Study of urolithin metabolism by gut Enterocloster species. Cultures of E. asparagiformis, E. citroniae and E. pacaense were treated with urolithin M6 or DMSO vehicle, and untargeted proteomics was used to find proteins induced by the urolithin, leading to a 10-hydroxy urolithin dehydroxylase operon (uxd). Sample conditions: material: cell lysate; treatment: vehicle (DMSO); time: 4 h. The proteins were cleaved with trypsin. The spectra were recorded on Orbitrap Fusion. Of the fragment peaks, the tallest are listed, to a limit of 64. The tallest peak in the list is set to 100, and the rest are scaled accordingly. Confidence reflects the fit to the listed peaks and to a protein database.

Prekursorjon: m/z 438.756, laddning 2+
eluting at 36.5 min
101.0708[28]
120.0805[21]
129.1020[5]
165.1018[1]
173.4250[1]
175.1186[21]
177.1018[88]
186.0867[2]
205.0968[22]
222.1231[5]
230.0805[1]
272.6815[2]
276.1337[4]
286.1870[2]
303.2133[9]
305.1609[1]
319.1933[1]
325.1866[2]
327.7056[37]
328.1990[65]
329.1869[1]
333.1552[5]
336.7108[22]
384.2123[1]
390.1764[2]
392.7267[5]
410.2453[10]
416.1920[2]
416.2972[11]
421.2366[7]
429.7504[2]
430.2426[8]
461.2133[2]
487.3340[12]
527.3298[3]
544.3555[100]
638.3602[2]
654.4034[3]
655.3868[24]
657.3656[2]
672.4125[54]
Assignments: y1+ = 175.1186, y2+ = 303.2133, y3+ = 416.2972, y4+ = 487.3340, y5+ = 544.3555, y5++ = 272.6815, y6+ = 672.4125, y6++ = 336.7108, y7++ = 410.2453, b2+ = 205.0968, b3+ = 333.1552, b4+ = 390.1764, b5+ = 461.2133, y2-NH3+ = 286.1870, y5-NH3+ = 527.3298, y6-NH3+ = 655.3868, y6-NH3++ = 328.1990, a2+ = 177.1018, a3+ = 305.1609, p-H2O++ = 429.7504, p-NH3++ = 430.2426, int(QG) = 186.0867, int(FQ) = 276.1337, imm. Q = 101.0708, imm. F = 120.0805
Suggested sequence: GFQGAIKR (99%)
Cleavages seen: 7 of 7
Neutral mass: 875.497 Da
Order not fixed by the main ion series: none